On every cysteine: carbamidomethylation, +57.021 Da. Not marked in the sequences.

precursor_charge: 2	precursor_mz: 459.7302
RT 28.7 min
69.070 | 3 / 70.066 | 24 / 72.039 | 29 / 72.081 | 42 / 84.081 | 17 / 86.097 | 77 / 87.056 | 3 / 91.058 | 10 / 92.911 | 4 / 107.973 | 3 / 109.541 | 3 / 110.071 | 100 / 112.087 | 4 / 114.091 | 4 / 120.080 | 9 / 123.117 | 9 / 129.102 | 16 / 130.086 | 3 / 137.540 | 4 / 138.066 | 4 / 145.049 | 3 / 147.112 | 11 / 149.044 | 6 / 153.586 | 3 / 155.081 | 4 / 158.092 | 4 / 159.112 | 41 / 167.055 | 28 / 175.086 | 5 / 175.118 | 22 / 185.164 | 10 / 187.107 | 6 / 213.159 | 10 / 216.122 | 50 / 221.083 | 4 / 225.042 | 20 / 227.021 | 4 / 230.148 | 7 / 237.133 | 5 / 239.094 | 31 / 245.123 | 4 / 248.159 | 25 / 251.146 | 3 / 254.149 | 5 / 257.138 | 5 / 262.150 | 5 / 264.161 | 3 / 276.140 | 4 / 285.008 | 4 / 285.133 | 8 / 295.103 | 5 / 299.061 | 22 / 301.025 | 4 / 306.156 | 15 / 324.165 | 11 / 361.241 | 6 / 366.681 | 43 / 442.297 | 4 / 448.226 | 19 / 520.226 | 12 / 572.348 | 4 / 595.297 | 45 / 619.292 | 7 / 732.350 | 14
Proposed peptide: SVHFWSR
Confidence: 99%
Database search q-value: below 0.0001; Source protein: Histidine biosynthesis bifunctional protein HisIE (hisI, A0A0K2G8U1); Order not fixed by the main ion series: S1-V2
Ion assignments: y1 (175.118); y2 (262.150); y3 (448.226); y4 (595.297); y5 (732.350); y5 2+ (366.681); b2 (187.107); b3 (324.165); y1-NH3 (158.092); y2-NH3 (245.123); b3-H2O (306.156); a2 (159.112); int(VH) (237.133); int(HF-CO) (257.138); int(HF) (285.133); V immonium (72.081); H immonium (110.071); R-NH3 immonium (112.087); F immonium (120.080)

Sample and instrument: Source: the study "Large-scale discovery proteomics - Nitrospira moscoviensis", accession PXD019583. The material is from Nitrospira moscoviensis. Conditions of this sample: run type: fraction series; strain: M-1; genome: NZ_CP011801.1; material: cells; medium: NOB mineral salts medium with nitrite; setting: membrane bioreactor, steady state; extract: soluble protein fraction, high pH reversed-phase fractionated; fraction: high pH fraction 6. Protein cleavage by trypsin. Source instrument: Q Exactive.